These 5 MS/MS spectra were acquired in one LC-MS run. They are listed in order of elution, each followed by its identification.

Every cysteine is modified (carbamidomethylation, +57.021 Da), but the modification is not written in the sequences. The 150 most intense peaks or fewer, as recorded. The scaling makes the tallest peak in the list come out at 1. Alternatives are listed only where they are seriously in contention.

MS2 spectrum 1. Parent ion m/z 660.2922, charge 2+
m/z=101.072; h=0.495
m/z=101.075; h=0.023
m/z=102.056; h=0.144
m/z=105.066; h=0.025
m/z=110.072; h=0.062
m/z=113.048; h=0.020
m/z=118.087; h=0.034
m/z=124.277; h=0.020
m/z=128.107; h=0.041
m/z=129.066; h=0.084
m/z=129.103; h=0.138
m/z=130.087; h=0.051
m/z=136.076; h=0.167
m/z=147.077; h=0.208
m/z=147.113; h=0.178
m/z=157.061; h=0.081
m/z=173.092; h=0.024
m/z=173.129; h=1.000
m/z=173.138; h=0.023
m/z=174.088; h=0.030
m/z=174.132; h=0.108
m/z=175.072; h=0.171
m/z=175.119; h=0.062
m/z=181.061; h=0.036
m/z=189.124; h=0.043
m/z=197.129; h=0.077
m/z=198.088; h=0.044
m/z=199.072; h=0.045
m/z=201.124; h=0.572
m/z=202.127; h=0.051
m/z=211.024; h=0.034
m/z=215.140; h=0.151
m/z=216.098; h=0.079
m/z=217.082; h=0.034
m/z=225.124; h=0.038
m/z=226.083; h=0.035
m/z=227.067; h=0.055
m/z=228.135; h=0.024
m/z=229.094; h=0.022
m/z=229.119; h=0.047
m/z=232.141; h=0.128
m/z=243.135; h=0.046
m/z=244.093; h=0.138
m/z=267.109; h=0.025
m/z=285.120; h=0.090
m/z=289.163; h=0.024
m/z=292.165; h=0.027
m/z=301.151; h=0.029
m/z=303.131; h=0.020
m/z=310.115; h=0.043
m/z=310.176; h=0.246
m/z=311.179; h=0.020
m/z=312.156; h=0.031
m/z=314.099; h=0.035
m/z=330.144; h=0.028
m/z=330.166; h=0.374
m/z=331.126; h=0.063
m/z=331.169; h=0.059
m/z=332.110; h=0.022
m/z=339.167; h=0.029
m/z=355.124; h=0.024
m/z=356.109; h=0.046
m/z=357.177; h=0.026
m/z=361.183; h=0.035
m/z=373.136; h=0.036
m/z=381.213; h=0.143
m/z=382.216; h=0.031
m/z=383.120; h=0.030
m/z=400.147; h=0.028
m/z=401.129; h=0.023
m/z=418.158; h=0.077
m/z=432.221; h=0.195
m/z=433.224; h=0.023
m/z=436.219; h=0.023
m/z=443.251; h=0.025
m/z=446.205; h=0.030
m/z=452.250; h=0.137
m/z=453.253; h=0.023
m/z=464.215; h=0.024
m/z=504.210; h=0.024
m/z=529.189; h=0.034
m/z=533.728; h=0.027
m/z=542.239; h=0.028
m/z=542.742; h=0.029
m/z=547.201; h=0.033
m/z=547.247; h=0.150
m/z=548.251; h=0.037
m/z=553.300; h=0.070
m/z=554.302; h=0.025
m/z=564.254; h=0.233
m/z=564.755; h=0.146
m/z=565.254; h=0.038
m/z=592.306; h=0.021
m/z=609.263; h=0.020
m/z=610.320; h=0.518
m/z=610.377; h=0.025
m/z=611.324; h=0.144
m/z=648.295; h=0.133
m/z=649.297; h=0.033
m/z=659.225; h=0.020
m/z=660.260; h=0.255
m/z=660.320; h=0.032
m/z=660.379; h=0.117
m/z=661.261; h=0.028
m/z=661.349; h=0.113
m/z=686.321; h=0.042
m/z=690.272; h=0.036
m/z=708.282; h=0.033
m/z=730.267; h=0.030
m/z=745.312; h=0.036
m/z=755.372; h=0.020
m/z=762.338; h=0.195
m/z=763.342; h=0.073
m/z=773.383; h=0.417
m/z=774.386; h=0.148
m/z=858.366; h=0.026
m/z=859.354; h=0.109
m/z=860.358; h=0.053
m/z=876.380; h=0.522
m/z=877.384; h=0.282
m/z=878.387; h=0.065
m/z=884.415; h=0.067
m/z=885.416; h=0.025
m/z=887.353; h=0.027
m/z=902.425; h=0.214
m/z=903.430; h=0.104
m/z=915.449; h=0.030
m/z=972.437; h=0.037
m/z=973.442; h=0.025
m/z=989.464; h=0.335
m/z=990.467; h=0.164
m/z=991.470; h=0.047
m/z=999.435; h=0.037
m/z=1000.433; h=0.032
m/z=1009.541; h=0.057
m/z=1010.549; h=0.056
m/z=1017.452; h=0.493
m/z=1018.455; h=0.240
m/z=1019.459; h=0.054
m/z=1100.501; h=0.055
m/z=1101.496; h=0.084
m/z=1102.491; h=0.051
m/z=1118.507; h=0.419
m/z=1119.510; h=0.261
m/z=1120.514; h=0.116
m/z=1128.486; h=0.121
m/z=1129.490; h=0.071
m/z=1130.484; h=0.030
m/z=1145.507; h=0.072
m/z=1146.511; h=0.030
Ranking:
1. SSQDEYGTAAYK, probability 0.99
Monoisotopic mass: 1318.5677 Da | Cleavage: one end was not made by the enzyme
Peak assignments:
147.113	y1
310.176	y2
381.213	y3
452.250	y4
553.300	y5
610.320	y6
773.383	y7
902.425	y8
1017.452	y9
1145.507	y10
175.072	b2
303.131	b3
418.158	b4
547.201	b5
129.103	y1-H2O
130.087	y1-NH3
292.165	y2-H2O
592.306	y6-H2O
755.372	y7-H2O
884.415	y8-H2O
999.435	y9-H2O
1128.486	y10-NH3
564.254	y10-H2O++
157.061	b2-H2O
285.120	b3-H2O
400.147	b4-H2O
401.129	b4-NH3
529.189	b5-H2O
147.077	a2
301.151	internal GTAA
331.126	internal SQD
355.124	internal QDE-H2O
373.136	internal QDE
101.072	immonium Q
102.056	immonium E
136.076	immonium Y
311.179	y2 iso1
382.216	y3 iso1
453.253	y4 iso1
554.302	y5 iso1
564.755	y10-H2O++ iso1
565.254	y10-H2O++ iso2
611.324	y6 iso1
774.386	y7 iso1
885.416	y8-H2O iso1
903.430	y8 iso1
1000.433	y9-H2O iso1
1018.455	y9 iso1
1019.459	y9 iso2
1129.490	y10-NH3 iso1
1130.484	y10-NH3 iso2
1146.511	y10 iso1

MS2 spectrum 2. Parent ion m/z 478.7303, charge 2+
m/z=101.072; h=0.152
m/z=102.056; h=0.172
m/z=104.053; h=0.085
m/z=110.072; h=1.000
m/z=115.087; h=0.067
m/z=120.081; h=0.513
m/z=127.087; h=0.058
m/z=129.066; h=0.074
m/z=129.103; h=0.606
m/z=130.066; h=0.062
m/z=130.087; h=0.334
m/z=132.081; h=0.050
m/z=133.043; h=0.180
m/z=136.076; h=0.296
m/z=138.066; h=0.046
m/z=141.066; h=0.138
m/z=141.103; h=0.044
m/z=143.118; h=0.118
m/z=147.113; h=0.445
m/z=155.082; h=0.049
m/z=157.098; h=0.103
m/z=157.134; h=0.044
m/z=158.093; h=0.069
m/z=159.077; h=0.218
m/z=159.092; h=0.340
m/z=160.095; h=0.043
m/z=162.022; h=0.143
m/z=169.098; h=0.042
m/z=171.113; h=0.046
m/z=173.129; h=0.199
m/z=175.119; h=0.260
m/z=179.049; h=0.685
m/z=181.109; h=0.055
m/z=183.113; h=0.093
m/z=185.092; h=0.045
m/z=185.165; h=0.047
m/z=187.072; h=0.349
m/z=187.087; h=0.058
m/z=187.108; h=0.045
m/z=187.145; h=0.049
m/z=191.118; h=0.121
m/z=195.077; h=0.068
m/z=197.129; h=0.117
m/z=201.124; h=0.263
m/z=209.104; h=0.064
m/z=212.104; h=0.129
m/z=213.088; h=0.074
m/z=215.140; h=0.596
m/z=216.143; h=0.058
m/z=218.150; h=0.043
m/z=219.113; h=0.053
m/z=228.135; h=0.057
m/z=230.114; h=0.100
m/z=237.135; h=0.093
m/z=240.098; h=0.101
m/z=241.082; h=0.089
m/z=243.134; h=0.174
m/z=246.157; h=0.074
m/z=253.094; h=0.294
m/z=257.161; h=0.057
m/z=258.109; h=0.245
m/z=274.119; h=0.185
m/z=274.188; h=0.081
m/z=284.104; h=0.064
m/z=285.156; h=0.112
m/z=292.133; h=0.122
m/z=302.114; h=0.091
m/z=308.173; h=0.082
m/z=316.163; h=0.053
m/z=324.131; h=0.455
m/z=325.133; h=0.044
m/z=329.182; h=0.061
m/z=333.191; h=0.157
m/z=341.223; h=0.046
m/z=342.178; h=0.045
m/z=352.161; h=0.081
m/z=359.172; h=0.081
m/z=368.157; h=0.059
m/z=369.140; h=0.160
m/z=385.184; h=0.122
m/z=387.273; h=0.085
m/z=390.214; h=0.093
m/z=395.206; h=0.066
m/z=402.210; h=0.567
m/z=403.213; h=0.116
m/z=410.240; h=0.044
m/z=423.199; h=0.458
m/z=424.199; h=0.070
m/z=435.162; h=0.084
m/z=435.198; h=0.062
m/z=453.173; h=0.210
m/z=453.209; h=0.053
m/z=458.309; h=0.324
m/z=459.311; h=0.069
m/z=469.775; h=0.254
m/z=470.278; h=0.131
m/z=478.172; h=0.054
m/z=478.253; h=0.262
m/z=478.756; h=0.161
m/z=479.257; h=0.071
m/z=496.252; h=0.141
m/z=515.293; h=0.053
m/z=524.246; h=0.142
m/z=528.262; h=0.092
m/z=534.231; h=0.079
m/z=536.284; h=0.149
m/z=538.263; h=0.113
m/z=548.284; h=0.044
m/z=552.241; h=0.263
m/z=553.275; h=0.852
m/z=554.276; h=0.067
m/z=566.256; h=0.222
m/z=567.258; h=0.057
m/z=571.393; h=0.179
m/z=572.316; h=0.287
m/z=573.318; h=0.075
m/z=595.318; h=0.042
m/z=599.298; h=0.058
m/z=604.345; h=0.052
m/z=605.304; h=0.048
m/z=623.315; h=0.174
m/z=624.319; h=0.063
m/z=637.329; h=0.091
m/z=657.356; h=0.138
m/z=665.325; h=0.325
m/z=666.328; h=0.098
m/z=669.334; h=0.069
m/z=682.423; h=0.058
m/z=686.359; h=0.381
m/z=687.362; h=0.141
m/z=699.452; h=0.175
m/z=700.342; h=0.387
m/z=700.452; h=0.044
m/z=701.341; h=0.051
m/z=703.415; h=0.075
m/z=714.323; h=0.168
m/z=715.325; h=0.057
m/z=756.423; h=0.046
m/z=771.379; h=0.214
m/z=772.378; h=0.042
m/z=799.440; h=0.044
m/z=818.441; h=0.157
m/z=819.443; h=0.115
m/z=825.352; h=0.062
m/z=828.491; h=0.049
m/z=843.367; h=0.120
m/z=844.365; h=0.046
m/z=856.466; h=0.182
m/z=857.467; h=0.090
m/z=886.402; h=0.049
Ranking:
1. LEDAHVIC, probability 0.95
Monoisotopic mass: 955.4433 Da | Cleavage: one end was not made by the enzyme
Peak assignments:
179.049	y1
292.133	y2
528.262	y4
599.298	y5
714.323	y6
843.367	y7
243.134	b2
566.256	b5
665.325	b6
825.352	y7-H2O
215.140	a2
538.263	a5
637.329	a6
102.056	immonium E
110.072	immonium H
133.043	immonium C(cam)
216.143	a2 iso1
567.258	b5 iso1
666.328	b6 iso1
715.325	y6 iso1
844.365	y7 iso1

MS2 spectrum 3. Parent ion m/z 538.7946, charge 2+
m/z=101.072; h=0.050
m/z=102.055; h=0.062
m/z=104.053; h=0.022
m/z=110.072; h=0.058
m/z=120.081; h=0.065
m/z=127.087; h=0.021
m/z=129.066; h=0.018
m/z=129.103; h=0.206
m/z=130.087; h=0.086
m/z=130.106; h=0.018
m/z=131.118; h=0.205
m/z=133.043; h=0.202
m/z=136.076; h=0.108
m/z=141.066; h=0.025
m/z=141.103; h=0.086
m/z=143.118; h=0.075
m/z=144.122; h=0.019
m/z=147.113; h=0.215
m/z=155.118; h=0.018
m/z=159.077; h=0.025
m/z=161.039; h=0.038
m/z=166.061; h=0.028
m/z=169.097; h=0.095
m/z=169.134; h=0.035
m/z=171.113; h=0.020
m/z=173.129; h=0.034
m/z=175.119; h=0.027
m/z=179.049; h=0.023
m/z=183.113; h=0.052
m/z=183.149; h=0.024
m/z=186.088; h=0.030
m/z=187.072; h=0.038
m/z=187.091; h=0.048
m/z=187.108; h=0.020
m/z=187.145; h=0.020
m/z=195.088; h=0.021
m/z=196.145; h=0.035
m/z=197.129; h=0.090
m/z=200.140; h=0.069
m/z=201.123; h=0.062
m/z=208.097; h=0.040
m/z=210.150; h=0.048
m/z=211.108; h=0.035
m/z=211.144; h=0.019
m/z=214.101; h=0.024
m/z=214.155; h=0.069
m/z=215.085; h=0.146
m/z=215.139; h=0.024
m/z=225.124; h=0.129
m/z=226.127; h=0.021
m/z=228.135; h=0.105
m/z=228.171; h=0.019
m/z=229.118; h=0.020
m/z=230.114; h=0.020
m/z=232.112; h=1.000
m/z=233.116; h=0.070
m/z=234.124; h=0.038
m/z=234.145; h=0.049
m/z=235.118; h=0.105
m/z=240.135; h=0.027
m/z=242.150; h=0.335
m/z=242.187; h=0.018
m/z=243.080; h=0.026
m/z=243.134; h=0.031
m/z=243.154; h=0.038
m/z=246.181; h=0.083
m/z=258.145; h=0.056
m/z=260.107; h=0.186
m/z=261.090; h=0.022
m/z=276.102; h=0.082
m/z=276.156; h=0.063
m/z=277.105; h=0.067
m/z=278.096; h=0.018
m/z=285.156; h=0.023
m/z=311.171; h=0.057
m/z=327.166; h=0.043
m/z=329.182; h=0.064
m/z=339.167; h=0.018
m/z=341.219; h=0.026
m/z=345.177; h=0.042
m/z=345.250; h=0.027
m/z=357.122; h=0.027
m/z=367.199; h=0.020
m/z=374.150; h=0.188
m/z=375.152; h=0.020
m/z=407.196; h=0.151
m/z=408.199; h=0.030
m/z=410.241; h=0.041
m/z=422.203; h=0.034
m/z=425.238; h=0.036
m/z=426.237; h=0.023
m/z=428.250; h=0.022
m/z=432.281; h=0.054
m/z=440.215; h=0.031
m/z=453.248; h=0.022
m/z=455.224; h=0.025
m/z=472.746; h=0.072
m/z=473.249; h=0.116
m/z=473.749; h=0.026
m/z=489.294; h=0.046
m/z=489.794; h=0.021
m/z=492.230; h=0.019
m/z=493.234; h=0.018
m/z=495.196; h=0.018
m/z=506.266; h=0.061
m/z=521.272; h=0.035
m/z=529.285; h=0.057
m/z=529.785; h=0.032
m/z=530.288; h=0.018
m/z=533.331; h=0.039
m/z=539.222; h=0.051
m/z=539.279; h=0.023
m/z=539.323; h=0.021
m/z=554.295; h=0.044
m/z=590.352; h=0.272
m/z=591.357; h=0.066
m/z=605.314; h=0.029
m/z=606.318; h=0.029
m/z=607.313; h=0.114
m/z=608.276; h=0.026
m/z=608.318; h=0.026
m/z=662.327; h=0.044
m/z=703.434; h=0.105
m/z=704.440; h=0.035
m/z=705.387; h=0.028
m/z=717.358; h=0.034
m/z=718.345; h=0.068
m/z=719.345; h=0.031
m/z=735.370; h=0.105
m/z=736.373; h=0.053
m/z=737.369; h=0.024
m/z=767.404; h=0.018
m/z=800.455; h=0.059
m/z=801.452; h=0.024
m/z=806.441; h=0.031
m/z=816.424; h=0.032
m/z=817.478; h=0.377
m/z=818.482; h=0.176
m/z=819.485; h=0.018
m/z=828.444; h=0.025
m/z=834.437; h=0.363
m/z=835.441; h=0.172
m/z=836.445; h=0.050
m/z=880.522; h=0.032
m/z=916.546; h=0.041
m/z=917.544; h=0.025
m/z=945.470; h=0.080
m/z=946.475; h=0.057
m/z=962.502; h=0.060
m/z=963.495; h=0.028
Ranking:
1. IQVQTVMEK isolated at M+1, probability 0.90
Monoisotopic mass: 1074.5743 Da | Protein match: Nesprin-1-like (LOC116308019, A0A6P8J3K3)
Peak assignments:
147.113	y1
276.156	y2
407.196	y3
506.266	y4
607.313	y5
735.370	y6
834.437	y7
962.502	y8
242.150	b2
341.219	b3
129.103	y1-H2O
130.087	y1-NH3
258.145	y2-H2O
717.358	y6-H2O
718.345	y6-NH3
816.424	y7-H2O
945.470	y8-NH3
472.746	y8-H2O++
225.124	b2-NH3
214.155	a2
529.285	precursor-H2O++
311.171	internal VQT-H2O
329.182	internal VQT
428.250	internal VQTV
101.072	immonium Q
102.055	immonium E
104.053	immonium M
130.106	y1-H2O iso1
226.127	b2-NH3 iso1
408.199	y3 iso1
473.249	y8-H2O++ iso1
473.749	y8-H2O++ iso2
529.785	precursor-H2O++ iso1
530.288	precursor-H2O++ iso2
608.318	y5 iso1
719.345	y6-NH3 iso1
736.373	y6 iso1
835.441	y7 iso1
836.445	y7 iso2
946.475	y8-NH3 iso1

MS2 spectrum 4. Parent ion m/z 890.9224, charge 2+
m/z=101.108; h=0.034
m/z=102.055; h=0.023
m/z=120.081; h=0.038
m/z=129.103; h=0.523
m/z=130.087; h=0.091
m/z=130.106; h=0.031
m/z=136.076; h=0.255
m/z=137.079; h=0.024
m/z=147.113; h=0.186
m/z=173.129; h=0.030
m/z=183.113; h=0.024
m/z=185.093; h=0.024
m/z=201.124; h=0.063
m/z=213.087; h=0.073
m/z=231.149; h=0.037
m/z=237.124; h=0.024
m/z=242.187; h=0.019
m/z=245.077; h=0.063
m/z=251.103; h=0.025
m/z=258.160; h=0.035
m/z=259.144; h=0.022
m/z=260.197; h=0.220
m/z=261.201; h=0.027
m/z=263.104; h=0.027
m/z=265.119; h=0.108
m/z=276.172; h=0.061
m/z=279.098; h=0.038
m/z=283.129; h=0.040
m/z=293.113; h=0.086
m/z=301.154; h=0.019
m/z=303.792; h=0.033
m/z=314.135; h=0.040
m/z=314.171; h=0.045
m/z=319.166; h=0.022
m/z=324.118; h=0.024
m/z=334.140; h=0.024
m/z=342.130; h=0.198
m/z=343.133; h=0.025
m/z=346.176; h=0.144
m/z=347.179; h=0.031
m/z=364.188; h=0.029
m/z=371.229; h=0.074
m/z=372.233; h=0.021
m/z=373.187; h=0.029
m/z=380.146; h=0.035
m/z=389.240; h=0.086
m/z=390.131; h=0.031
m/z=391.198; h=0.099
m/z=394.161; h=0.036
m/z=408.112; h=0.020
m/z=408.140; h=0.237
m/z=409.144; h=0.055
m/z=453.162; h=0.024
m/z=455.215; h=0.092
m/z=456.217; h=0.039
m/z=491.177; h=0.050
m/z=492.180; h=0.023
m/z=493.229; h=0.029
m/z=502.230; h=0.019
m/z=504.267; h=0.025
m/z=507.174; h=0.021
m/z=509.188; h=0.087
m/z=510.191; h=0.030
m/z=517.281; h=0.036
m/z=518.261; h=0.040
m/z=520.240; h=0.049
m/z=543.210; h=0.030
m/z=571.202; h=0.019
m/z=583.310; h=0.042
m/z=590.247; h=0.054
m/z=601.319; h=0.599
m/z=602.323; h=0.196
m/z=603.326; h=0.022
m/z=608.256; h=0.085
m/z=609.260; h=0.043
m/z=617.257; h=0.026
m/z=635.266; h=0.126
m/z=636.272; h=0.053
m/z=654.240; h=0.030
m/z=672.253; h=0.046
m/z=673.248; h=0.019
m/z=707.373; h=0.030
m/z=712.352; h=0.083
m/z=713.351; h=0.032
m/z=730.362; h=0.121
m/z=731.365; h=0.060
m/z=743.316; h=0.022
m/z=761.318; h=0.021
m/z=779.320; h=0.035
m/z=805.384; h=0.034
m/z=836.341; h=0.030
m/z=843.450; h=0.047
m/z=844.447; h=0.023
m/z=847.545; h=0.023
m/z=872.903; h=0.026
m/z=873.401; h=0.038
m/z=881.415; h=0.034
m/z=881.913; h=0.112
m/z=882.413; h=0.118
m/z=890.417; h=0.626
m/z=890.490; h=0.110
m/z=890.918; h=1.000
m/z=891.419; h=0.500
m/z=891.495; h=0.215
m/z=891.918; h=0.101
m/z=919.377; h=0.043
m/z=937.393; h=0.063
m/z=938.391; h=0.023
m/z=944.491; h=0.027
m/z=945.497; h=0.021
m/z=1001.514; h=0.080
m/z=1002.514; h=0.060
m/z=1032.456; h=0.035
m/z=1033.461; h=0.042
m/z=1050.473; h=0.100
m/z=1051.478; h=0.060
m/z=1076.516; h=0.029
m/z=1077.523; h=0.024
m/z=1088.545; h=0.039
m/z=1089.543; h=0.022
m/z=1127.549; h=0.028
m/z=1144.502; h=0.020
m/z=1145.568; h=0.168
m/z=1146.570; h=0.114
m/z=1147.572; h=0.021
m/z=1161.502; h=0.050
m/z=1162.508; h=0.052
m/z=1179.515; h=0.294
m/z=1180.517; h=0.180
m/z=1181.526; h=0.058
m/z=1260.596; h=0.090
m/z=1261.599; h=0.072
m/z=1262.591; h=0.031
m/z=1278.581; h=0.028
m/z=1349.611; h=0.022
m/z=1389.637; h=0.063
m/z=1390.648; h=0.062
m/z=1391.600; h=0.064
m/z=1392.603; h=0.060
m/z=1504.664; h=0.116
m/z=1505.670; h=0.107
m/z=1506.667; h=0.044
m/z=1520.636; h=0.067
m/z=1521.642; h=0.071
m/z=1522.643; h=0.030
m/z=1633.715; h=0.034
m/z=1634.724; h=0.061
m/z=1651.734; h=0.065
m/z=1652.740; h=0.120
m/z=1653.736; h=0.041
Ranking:
1. KFDEDGSGTIEPDELK isolated at M+1, probability 0.99
Monoisotopic mass: 1778.8210 Da | Protein match: Calcium-binding protein LPS1-alpha-like (LOC116299632, A0A6P8IDD9)
Peak assignments:
147.113	y1
260.197	y2
389.240	y3
504.267	y4
601.319	y5
730.362	y6
843.450	y7
944.491	y8
1001.514	y9
1088.545	y10
1145.568	y11
1260.596	y12
1389.637	y13
1504.664	y14
1651.734	y15
276.172	b2
391.198	b3
520.240	b4
635.266	b5
779.320	b7
836.341	b8
937.393	b9
1050.473	b10
1179.515	b11
1391.600	b13
1520.636	b14
1633.715	b15
129.103	y1-H2O
130.087	y1-NH3
242.187	y2-H2O
371.229	y3-H2O
583.310	y5-H2O
712.352	y6-H2O
1127.549	y11-H2O
258.160	b2-H2O
259.144	b2-NH3
373.187	b3-H2O
502.230	b4-H2O
617.257	b5-H2O
919.377	b9-H2O
1032.456	b10-H2O
1161.502	b11-H2O
101.108	a1
881.415	precursor-H2O++
881.913	precursor-NH3++
890.417	precursor++
185.093	internal PD-CO
213.087	internal PD
245.077	internal DE
263.104	internal FD
324.118	internal EPD-H2O
342.130	internal EPD
455.215	internal IEPD
507.174	internal FDED
102.055	immonium E
120.081	immonium F
130.106	y1-H2O iso1
261.201	y2 iso1
343.133	internal EPD iso1
372.233	y3-H2O iso1
456.217	internal IEPD iso1
602.323	y5 iso1
603.326	y5 iso2
636.272	b5 iso1
713.351	y6-H2O iso1
731.365	y6 iso1
844.447	y7 iso1
882.413	precursor-NH3++ iso1
890.918	precursor++ iso1
891.419	precursor++ iso2
891.918	precursor++ iso3
938.391	b9 iso1
945.497	y8 iso1
1002.514	y9 iso1
1033.461	b10-H2O iso1
1051.478	b10 iso1
1089.543	y10 iso1
1146.570	y11 iso1
1147.572	y11 iso2
1162.508	b11-H2O iso1
1180.517	b11 iso1
1181.526	b11 iso2
1261.599	y12 iso1
1262.591	y12 iso2
1390.648	y13 iso1
1392.603	b13 iso1
1505.670	y14 iso1
1506.667	y14 iso2
1521.642	b14 iso1
1522.643	b14 iso2
1634.724	b15 iso1
1652.740	y15 iso1
1653.736	y15 iso2

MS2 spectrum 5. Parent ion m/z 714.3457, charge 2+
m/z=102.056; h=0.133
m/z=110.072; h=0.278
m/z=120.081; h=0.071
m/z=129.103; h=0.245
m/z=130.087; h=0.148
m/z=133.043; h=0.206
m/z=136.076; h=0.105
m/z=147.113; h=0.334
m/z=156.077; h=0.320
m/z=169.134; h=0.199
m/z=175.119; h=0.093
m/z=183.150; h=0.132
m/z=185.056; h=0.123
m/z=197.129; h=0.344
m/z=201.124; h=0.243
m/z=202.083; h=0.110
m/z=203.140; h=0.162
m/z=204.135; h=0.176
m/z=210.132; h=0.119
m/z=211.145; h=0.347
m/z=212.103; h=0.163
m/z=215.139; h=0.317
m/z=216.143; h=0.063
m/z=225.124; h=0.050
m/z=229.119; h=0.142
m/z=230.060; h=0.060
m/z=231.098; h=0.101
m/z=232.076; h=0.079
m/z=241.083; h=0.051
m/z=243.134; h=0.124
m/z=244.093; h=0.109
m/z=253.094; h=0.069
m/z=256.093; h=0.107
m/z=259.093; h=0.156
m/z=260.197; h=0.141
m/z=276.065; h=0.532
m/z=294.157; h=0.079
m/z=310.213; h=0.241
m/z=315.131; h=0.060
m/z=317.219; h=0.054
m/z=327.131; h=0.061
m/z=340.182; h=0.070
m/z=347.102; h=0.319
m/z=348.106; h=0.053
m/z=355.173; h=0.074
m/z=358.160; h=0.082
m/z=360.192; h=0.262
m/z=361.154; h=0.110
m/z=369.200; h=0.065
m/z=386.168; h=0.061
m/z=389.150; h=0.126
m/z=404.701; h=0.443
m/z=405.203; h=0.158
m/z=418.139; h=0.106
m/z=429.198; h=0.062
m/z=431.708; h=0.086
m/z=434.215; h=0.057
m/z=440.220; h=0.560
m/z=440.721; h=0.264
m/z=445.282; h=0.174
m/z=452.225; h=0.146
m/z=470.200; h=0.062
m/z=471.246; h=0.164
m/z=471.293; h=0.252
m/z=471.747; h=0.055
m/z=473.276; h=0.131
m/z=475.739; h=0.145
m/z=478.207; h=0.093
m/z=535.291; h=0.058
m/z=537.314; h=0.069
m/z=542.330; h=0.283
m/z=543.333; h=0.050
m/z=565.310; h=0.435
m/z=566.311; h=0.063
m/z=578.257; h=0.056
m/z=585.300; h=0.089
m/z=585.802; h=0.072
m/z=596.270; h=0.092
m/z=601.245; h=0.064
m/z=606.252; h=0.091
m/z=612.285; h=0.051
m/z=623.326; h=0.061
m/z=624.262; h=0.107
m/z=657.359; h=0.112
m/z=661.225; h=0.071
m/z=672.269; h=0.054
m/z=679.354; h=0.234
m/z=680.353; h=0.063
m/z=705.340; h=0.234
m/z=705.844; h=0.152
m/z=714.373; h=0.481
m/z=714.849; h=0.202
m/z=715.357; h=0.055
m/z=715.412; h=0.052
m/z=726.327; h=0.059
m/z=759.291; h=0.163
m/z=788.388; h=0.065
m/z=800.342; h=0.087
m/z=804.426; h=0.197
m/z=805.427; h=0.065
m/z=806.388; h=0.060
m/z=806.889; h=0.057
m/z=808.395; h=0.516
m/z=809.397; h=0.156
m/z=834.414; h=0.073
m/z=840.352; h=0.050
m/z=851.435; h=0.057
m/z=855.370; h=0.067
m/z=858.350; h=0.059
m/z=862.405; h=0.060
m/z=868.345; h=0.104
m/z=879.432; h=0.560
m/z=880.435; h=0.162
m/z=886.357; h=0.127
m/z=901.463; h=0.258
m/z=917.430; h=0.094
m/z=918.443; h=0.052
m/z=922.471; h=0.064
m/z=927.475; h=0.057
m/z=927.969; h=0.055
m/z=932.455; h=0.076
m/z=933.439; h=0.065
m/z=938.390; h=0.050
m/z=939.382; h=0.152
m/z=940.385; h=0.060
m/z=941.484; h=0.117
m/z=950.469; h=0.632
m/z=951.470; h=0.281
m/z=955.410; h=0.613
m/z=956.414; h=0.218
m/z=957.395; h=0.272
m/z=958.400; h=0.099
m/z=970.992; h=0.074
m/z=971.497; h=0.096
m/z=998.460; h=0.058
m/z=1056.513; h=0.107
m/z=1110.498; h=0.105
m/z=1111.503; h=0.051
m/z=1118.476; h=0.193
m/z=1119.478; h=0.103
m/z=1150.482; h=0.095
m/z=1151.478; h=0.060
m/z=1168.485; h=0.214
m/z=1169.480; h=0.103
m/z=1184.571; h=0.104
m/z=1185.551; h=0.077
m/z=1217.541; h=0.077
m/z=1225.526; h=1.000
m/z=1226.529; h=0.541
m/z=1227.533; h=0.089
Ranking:
1. EELDHFDAPNIK, probability 0.99
Monoisotopic mass: 1426.6729 Da | Protein match: Spectrin alpha chain, non-erythrocytic 1-like (LOC116308157, A0A6P8J9G7) | Cleavage: one end was not made by the enzyme
Peak assignments:
147.113	y1
260.197	y2
471.293	y4
542.330	y5
657.359	y6
804.426	y7
941.484	y8
471.246	y8++
1056.513	y9
585.300	y10++
259.093	b2
624.262	b5
386.168	b6++
886.357	b7
957.395	b8
1168.485	b10
129.103	y1-H2O
130.087	y1-NH3
241.083	b2-H2O
606.252	b5-H2O
868.345	b7-H2O
939.382	b8-H2O
470.200	b8-H2O++
1150.482	b10-H2O
102.056	a1
231.098	a2
596.270	a5
705.340	precursor-H2O++
358.160	internal ELD
110.072	immonium H
120.081	immonium F
471.747	y8++ iso1
543.333	y5 iso1
585.802	y10++ iso1
705.844	precursor-H2O++ iso1
805.427	y7 iso1
940.385	b8-H2O iso1
958.400	b8 iso1
1151.478	b10-H2O iso1
1169.480	b10 iso1

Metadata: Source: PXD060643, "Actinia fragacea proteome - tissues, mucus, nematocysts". Species of origin: Actinia fragacea. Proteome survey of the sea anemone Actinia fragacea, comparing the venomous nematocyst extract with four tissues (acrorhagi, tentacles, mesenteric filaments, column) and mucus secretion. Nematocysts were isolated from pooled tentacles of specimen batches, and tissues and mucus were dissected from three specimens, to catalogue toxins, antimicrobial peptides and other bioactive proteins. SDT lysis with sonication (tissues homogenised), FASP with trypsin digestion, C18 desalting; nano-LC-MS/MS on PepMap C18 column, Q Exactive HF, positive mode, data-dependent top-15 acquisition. Conditions of this sample: extract: SDT buffer protein extract, trypsin digest. Digestion: trypsin. Instrument: Q Exactive HF; fragmentation: HCD.